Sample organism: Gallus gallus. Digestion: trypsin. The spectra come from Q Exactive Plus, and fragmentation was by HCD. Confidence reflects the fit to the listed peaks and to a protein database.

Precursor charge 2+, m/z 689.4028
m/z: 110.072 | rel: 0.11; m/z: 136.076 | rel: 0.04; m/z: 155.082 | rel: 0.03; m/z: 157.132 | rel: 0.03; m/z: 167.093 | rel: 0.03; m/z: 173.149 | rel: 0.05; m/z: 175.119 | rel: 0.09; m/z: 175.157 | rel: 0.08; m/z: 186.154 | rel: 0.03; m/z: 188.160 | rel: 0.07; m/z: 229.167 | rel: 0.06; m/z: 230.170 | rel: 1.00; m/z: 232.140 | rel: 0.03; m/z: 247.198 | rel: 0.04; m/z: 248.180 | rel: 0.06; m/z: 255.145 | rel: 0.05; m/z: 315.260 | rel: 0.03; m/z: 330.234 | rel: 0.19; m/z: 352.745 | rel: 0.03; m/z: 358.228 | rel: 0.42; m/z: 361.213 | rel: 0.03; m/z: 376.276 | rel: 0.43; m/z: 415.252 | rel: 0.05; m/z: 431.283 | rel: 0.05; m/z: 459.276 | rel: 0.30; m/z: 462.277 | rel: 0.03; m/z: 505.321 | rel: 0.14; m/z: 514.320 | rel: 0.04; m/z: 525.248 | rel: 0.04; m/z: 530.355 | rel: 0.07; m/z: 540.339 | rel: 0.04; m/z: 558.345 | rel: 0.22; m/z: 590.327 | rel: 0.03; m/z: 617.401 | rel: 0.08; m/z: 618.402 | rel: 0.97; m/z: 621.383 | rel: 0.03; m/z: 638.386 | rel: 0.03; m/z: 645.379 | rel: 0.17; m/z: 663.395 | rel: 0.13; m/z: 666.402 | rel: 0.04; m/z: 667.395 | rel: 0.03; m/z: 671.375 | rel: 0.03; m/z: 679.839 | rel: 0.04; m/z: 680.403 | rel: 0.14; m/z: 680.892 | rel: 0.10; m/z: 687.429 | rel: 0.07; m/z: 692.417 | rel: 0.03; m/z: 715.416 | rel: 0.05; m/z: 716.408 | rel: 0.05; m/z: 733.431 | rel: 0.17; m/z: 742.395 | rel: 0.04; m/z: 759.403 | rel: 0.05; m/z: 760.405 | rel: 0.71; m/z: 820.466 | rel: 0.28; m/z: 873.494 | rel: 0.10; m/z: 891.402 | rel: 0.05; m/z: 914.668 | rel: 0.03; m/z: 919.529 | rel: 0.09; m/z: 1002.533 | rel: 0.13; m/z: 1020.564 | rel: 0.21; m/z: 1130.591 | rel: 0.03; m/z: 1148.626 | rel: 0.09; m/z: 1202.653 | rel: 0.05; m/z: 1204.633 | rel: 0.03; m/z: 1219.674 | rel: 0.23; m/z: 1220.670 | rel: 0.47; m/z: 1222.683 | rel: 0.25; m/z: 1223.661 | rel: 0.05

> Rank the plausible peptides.
1. (+229.16)-QTVSN(+0.98)LEK(+229.16) [0.99]

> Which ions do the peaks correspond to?
230.17 [intact tag] | 618.40 [y(3)] | 760.41 [b(5)] | 376.28 [y(1)] | 358.23 [b(1)] | 459.28 [b(2)] | 820.47 [y(5)] | 558.35 [b(3)] | 330.23 [a(1)] | 733.43 [y(4)] | 645.38 [b(4)] | 505.32 [y(2)] | 680.40 [p-H2O^2] | 1002.53 [b(7)] | 873.49 [b(6)] | 680.89 [p-NH3^2] | 919.53 [y(6)] | 530.36 [a(3)] | 715.42 [y(4)-H2O] | 431.28 [a(2)] | 716.41 [y(4)-NH3] | 742.40 [b(5)-H2O] | 540.34 [b(3)-H2O]

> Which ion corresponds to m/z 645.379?
m/z 645.379 is labelled b(4), which refers to the first 4 residues (QTVS), charge 1+.